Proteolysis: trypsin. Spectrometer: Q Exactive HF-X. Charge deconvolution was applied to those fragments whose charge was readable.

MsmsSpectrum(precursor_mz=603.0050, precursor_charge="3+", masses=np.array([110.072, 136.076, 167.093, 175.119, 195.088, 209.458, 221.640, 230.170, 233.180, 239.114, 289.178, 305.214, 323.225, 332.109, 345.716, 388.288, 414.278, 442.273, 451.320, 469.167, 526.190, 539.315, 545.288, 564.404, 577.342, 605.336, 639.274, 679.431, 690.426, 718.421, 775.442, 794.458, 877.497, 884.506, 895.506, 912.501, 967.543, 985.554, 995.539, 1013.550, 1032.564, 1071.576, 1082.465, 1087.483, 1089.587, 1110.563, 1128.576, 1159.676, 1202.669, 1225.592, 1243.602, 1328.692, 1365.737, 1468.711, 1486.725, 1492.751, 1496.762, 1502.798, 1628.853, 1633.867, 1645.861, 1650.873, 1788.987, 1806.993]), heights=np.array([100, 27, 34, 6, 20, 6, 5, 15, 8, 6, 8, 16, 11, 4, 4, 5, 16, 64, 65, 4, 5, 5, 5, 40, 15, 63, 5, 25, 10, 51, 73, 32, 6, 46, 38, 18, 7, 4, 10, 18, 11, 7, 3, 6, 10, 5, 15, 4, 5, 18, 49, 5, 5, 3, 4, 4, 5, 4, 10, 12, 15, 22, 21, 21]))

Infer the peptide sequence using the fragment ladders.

Precursor neutral mass is 1805.993 Da (m/z 603.0050, charge state 3+).

Take water plus a proton (19.018) as the start and read the y series from the C-terminus:
y1 451.320: +432.302 = K(+304.21)
y2 564.404: +113.084 = L/I
y3 679.431: +115.027 = D
y4 794.458: +115.027 = D
y5 895.506: +101.048 = T
y6 1032.564: +137.058 = H
y7 1089.587: +57.023 = G
y8 1202.669: +113.082 = L/I
y9 1365.737: +163.068 = Y
Step from the last y ion to MH+: 441.26 = H with the terminal +304.21

The b series is read from the N-terminus and starts from a proton (1.007):
b1 442.273: +441.266 = H with the terminal +304.21
b2 605.336: +163.063 = Y
b3 718.421: +113.085 = L/I
b4 775.442: +57.021 = G
b5 912.501: +137.059 = H
b6 1013.550: +101.049 = T
b7 1128.576: +115.026 = D
b8 1243.602: +115.026 = D
From the last b ion up to MH+ less water: 545.39 = a gap (could be K(+304.21) + L/I, in either order)

The peptide [+304.2071]-HYLGHTDDIK[+304.2071] is the match, with a theoretical mass of 1805.992 Da. The ladders do not distinguish L from I.

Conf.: 99%
Assigned peaks: Imm-H at 110.072; Imm-Y at 136.076; int GH-CO at 167.093; int GH at 195.088; b1++ at 221.640; int HT at 239.114; cleaved tag at 305.214; int TDD at 332.109; a1+ at 414.278; b1+ at 442.273; y1+ at 451.320; int HTDD at 469.167; y2+ at 564.404; a2+ at 577.342; b2+ at 605.336; y3+ at 679.431; a3+ at 690.426; b3+ at 718.421; b4+ at 775.442; y4+ at 794.458; y5-H2O+ at 877.497; a5+ at 884.506; y5+ at 895.506; b5+ at 912.501; a6+ at 985.554; b6-H2O+ at 995.539; b6+ at 1013.550; y6+ at 1032.564; y7-H2O+ at 1071.576; y7+ at 1089.587; b7-H2O+ at 1110.563; b7+ at 1128.576; y8+ at 1202.669; b8-H2O+ at 1225.592; b8+ at 1243.602; y9+ at 1365.737; p+ at 1806.993